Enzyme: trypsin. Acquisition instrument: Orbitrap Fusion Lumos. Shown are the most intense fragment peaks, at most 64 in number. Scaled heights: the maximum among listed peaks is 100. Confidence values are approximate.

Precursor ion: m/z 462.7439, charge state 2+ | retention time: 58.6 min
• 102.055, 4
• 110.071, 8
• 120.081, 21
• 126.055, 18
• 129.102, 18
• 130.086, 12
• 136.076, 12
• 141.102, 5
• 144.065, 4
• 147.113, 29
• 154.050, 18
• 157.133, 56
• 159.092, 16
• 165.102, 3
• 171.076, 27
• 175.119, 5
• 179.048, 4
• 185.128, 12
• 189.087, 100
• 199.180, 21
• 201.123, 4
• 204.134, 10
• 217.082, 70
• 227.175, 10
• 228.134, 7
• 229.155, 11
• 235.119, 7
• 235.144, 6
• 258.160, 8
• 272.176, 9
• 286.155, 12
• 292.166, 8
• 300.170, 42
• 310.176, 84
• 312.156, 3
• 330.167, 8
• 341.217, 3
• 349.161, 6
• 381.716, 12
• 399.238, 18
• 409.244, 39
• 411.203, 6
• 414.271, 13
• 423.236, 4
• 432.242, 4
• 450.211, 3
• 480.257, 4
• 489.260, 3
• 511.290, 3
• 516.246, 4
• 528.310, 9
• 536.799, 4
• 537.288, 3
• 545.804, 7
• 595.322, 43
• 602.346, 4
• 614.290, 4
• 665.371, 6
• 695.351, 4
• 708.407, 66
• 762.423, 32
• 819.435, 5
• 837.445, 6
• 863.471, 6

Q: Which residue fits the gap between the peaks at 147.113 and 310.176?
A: The observed gap, 163.063, agrees with the residue mass of tyrosine (Y), 163.063.

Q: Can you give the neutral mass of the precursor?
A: With 1.00728 as the proton mass, (m/z − 1.00728) × 2 = 923.473 Da.

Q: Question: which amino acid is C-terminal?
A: Lysine, written K.

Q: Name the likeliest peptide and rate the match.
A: SELWVYK - 99%

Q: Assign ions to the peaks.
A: 102.055 immonium E | 129.102 y1-H2O | 130.086 y1-NH3 | 136.076 immonium Y | 147.113 y1 | 159.092 immonium W | 189.087 a2 | 217.082 b2 | 258.160 int WV-CO | 272.176 int LW-CO | 286.155 int WV | 292.166 y2-H2O | 300.170 int LW | 310.176 y2 | 312.156 b3-H2O | 330.167 b3 | 399.238 int LWV | 409.244 y3 | 516.246 b4 | 595.322 y4 | 708.407 y5 | 819.435 y6-H2O | 837.445 y6

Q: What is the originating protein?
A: Inositol 1,4,5-trisphosphate-gated calcium channel ITPR1 (ITPR1, Q14643), residues 1139 to 1145.

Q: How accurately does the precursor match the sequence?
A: The theoretical m/z is 462.7449, which gives an error of -2.2 ppm.